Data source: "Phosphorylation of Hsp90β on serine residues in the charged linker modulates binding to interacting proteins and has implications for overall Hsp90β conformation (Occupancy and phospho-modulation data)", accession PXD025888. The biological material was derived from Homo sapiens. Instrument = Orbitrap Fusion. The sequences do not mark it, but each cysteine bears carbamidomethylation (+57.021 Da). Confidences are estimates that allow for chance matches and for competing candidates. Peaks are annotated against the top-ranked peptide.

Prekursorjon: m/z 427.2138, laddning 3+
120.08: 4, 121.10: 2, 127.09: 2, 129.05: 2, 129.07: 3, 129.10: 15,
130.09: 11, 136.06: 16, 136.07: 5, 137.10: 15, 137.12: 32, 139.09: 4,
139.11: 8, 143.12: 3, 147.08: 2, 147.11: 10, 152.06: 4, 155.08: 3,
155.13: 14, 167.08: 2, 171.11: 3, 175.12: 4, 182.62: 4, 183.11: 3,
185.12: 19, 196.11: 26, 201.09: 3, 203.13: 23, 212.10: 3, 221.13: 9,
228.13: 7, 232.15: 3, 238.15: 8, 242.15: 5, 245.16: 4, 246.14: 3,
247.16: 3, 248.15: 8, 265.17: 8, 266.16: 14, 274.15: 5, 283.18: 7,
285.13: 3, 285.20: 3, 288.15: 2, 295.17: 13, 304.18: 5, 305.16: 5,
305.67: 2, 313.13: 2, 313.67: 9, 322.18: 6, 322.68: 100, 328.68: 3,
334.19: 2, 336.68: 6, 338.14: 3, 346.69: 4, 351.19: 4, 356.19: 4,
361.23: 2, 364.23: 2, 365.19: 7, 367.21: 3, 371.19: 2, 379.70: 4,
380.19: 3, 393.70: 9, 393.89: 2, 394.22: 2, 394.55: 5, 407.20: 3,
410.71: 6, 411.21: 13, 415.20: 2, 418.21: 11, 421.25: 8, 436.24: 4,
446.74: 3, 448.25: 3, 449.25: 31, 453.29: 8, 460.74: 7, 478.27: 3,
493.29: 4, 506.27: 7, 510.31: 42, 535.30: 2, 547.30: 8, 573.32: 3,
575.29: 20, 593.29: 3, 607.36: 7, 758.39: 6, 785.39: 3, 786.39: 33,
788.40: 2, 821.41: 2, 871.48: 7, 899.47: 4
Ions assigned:
155.13 → y1 +K(+8)
283.18 → y2 +Q
453.29 → y4 +GL
510.31 → y5 +G
607.36 → y6 +P
304.18 → y6^2
238.15 → b2 +AR(+10)
295.17 → b3 +G
449.25 → b5 +PG
506.27 → b6 +G
137.12 → y1-H2O
265.17 → y2-H2O
266.16 → y2-NH3
493.29 → y5-NH3
367.21 → y8-H3PO4^2
221.13 → b2-NH3
139.09 → b3-H2O^2
575.29 → b7-H3PO4
288.15 → b7-H3PO4^2
336.68 → b8-H3PO4^2
365.19 → b9-H3PO4^2
786.39 → b10-H3PO4
393.70 → b10-H3PO4^2
899.47 → b11-H3PO4
421.25 → a5
478.27 → a6
394.55 → precursor-H3PO4^3
212.10 → internal GPG
228.13 → internal GGL
356.19 → internal GGLQ
Peptide: AR(+10)GPGGS(ph)PGGLQK(+8) [confident]
PTMs: a heavy SILAC label on R2, phosphorylation on S7 and a heavy SILAC label on K13
Matched intensity: 41%
Bond coverage: 9 of 12
Observed mass: 1278.620 Da